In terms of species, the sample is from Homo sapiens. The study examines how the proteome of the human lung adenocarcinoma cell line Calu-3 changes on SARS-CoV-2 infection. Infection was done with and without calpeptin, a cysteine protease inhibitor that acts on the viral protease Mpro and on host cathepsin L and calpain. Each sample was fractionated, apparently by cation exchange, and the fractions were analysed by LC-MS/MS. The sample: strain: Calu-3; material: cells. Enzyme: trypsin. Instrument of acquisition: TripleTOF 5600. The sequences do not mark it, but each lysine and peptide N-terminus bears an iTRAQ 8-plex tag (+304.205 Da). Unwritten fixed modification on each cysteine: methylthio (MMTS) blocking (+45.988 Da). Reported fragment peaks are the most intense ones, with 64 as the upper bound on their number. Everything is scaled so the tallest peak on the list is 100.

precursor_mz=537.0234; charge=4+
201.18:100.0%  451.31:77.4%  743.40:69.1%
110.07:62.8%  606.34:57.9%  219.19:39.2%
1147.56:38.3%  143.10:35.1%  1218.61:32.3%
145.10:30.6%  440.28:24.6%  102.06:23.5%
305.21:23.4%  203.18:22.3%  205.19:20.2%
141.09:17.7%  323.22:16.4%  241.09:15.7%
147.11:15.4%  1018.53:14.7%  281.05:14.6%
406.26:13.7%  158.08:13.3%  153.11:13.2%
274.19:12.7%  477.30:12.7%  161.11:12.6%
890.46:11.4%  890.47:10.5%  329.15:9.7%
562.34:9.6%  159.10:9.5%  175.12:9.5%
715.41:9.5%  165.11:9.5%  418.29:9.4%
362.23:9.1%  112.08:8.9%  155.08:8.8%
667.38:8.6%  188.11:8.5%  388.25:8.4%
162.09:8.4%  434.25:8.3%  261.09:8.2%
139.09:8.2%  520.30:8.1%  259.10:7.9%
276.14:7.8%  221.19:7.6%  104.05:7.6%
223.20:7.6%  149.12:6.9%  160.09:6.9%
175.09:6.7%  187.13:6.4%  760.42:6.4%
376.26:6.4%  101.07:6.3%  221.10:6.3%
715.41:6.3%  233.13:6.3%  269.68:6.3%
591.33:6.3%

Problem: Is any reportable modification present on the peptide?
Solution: No, nothing to report.

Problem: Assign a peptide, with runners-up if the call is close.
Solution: TAEHFQEAMEESK [very strong]

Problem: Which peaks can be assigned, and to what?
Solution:
- 102.06: E immonium
- 104.05: M immonium
- 110.07: H immonium
- 269.68: y_2++
- 329.15: internal QEA
- 406.26: b_1
- 451.31: y_1
- 477.30: b_2
- 606.34: b_3
- 667.38: y_3
- 715.41: a_4
- 743.40: b_4
- 890.47: b_5
- 1018.53: b_6
- 1147.56: b_7
- 1218.61: b_8